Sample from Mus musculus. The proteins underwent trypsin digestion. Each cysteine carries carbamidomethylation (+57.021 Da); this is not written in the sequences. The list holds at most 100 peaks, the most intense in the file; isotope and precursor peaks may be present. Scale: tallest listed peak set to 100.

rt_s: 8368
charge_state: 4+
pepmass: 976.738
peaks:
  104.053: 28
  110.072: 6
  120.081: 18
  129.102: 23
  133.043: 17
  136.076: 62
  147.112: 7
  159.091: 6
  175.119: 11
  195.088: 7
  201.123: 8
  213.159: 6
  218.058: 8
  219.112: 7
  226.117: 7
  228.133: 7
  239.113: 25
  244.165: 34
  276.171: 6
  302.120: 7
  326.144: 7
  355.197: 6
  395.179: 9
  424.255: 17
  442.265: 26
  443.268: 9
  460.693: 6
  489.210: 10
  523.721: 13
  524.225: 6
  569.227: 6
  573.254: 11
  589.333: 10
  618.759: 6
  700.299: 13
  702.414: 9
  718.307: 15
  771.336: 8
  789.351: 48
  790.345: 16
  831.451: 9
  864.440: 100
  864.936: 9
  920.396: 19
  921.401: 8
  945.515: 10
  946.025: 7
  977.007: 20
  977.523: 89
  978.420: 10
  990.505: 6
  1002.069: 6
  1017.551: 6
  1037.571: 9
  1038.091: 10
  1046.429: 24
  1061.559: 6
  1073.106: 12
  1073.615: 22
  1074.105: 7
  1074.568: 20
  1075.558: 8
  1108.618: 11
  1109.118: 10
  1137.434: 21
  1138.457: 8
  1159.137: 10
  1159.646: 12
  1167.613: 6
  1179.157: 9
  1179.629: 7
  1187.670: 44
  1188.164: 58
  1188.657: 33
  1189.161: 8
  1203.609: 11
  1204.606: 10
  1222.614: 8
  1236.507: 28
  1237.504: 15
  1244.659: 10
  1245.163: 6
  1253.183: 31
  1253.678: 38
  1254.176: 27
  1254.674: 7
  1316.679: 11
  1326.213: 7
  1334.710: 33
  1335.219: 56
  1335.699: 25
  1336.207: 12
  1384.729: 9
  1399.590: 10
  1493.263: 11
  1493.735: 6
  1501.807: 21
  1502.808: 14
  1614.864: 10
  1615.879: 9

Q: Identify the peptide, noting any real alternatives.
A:
#1 THSYGTAAMGCVYMGTAAALFKIGKLEGWELFPTPK, probability 0.99

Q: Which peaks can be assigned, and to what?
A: Imm-M (104.053); Imm-H (110.072); Imm-F (120.081); y1-H2O (129.102); Imm-C(cam) (133.043); Imm-Y (136.076); y1 (147.112); Imm-W (159.091); int. GC (218.058); b2 (239.113); y2 (244.165); int. FK (276.171); b3 (326.144); b8 2+ (395.179); y4-H2O (424.255); y4 (442.265); y4 13C (443.268); b9 2+ (460.693); b4 (489.210); b11 2+ (569.227); y5 (589.333); b12 2+ (618.759); b13 2+ (700.299); y6 (702.414); b7 (718.307); b8-H2O (771.336); b8 (789.351); y7 (831.451); b9 (920.396); b9 13C (921.401); y16 2+ (945.515); y16 2+ 13C (946.025); y17 2+ (1002.069); y8 (1017.551); y18 2+ (1037.571); y19 2+ (1073.106); y19 2+ 13C (1073.615); y9 (1074.568); y20 2+ (1108.618); y20 2+ 13C (1109.118); b11 (1137.434); y21 2+ (1159.137); y21 2+ 13C (1159.646); y22-NH3 2+ (1179.157); y22 2+ (1187.670); y22 2+ 13C (1188.164); y22 2+ 13C2 (1188.657); y22 2+ 13C3 (1189.161); y10 (1203.609); y10 13C (1204.606); y34 3+ (1222.614); b12 (1236.507); b12 13C (1237.504); y23-NH3 2+ (1244.659); y23-NH3 2+ 13C (1245.163); y23 2+ (1253.183); y23 2+ 13C (1253.678); y23 2+ 13C2 (1254.176); y23 2+ 13C3 (1254.674); y11 (1316.679); y24-NH3 2+ (1326.213); y24 2+ (1334.710); y24 2+ 13C (1335.219); b13 (1399.590); y13 (1501.807); y13 13C (1502.808); y14 (1614.864); y14 13C (1615.879)